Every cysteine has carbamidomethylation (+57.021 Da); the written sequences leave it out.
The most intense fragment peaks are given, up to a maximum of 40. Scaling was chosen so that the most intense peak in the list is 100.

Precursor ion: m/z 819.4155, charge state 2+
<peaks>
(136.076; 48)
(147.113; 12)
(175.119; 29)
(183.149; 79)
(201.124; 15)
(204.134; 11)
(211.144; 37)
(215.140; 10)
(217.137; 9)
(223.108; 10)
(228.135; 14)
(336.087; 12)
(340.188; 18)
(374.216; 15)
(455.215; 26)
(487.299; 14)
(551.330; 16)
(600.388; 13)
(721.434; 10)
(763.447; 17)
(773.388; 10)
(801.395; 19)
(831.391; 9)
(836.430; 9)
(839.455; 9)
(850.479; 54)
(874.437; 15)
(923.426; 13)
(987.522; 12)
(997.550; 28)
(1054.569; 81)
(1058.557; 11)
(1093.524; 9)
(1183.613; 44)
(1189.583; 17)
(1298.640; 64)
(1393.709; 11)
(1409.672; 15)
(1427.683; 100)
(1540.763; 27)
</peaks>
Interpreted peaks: 175.119 [y1], 374.216 [y4], 487.299 [y5], 600.388 [y6], 763.447 [y7], 850.479 [y8], 997.550 [y9], 1054.569 [y10], 1183.613 [y11], 1298.640 [y12], 1427.683 [y13], 1540.763 [y14], 211.144 [b2], 340.188 [b3], 455.215 [b4], 1409.672 [y13-H2O], 183.149 [a2], 136.076 [Y immonium]
Candidates, best first: {"PLEDEGFSYLLAGAR": "99%"}
Elemental formula: C74H112N18O24 | Share of listed intensity explained: 73% | Cleavages seen: 12 of 14 | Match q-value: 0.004 | Neutral mass: 1636.816 Da | Order taken from the database: A12-A14

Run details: Metaproteomic survey of the coral holobiont in nine reef-building coral species sampled as apparently healthy colonies or colonies with Stony Coral Tissue Loss Disease (SCTLD), to find molecular traits of disease progression shared across species. The runs here cover six species. Recorded for this sample: organism: Diploria labyrinthiformis; material: coral nubbin (tissue with skeleton). enzyme=trypsin. The mass spectrometer used for acquisition was Orbitrap Fusion Lumos.